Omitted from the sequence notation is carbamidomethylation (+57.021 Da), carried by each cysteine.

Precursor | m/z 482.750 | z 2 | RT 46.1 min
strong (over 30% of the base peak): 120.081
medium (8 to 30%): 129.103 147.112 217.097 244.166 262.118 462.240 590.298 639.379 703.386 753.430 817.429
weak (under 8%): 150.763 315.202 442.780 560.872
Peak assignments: 147.112: y1 +K; 244.166: y2 +P; 315.202: y3 +A; 462.240: y4 +M(+15.99); 590.298: y5 +Q; 703.386: y6 +I; 817.429: y7 +N; 262.118: b2 +FN; 129.103: y1-H2O; 639.379: y6-CH4SO; 753.430: y7-CH4SO; 120.081: imm. F
First choice: FNIQM(+15.99)APK
Probability correct: 0.99
Theoretical neutral mass: 963.4848 Da; Bonds covered: 7 of 7; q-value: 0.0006; Taxon: Hypsibius exemplaris

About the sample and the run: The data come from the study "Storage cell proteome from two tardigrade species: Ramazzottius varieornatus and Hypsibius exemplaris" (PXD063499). Organisms in this study: Ramazzottius varieornatus and Hypsibius exemplaris. Experimental condition: material: storage cells; treatment: starved 48 h. The peptides come from proteins digested with trypsin. Tandem mass spectra were obtained on Orbitrap Exploris 480 by means of HCD fragmentation.